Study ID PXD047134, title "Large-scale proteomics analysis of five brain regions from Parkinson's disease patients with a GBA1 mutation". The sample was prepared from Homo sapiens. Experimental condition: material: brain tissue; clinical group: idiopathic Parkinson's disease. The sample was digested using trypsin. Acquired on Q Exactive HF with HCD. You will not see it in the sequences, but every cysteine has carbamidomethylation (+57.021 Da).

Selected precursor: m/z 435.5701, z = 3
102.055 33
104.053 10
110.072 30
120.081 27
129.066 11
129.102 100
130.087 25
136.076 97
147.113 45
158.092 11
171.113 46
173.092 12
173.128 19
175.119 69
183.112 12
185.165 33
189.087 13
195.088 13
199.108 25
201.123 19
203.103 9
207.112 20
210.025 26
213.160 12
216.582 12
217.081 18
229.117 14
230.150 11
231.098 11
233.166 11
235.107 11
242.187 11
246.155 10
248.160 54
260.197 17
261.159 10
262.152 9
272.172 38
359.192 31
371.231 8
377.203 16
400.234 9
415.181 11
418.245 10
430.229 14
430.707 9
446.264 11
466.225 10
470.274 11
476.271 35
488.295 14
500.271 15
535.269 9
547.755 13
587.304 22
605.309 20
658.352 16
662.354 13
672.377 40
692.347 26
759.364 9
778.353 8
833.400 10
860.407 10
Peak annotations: 147.113 -> y(1) +K, 248.160 -> y(2) +T, 377.203 -> y(3) +E, 476.271 -> y(4) +V, 605.309 -> y(5) +E, 692.347 -> y(6) +S, 242.187 -> b(2) +LK, 371.231 -> b(3) +E, 500.271 -> b(4) +E, 129.102 -> y(1)-H2O, 130.087 -> y(1)-NH3, 230.150 -> y(2)-H2O, 359.192 -> y(3)-H2O, 587.304 -> y(5)-H2O, 102.055 -> imm(E)
Candidate sequences:
  LKEELSEVETK - 0.99
PTMs: none | Chemical formula: C56H97N13O22 | Monoisotopic mass: 1303.6871 Da | Error: +1.0 ppm | Bond coverage: 9 of 10 | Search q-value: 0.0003 | From protein: Early endosome antigen 1 (EEA1, Q15075) | Species: Homo sapiens | Observed mass: 1303.688 Da | Order not fixed by the main ion series: L1-K2